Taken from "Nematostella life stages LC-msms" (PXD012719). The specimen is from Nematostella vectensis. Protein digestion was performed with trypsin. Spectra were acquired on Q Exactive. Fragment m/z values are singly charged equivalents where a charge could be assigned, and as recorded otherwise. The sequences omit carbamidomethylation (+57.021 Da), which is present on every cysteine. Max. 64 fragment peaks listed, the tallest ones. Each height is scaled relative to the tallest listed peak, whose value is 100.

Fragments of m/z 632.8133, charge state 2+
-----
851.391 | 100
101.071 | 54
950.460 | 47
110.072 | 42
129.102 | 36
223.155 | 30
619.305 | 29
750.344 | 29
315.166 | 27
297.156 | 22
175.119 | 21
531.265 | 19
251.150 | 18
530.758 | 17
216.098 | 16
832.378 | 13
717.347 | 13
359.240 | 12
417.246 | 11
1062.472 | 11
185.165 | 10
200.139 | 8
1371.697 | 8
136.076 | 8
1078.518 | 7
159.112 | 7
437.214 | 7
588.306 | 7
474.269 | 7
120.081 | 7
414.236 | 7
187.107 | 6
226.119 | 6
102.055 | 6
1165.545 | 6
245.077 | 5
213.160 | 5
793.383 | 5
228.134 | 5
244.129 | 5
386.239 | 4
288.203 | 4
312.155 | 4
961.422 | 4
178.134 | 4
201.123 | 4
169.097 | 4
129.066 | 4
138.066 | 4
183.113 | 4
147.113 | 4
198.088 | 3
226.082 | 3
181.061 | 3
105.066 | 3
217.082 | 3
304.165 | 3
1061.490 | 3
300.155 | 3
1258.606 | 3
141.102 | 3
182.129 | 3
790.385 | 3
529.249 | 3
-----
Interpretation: VSQVTMSDLER, 99%
Elemental formula: C51H89N15O20S
Monoisotopic mass: 1263.6129 Da
Mass error: -0.7 ppm
Matched intensity: 58%
Organism: Nematostella vectensis
Order not fixed by the main ion series: S7-D8
Labelled peaks: imm Q (101.07); imm E (102.06); a2+ (159.11); b2-H2O+ (169.10); y1+ (175.12); int VT-H2O (183.11); b2+ (187.11); int SQ-H2O (198.09); int QV-CO (200.14); int VT (201.12); int SQ (216.10); int QV (228.13); b3-H2O+ (297.16); y2+ (304.17); b3+ (315.17); a4+ (386.24); b4+ (414.24); y3+ (417.25); y9-H2O++ (530.76); y5+ (619.31); y6+ (750.34); y7+ (851.39); y8+ (950.46); y9-NH3+ (1061.49); y9+ (1078.52); y10+ (1165.55)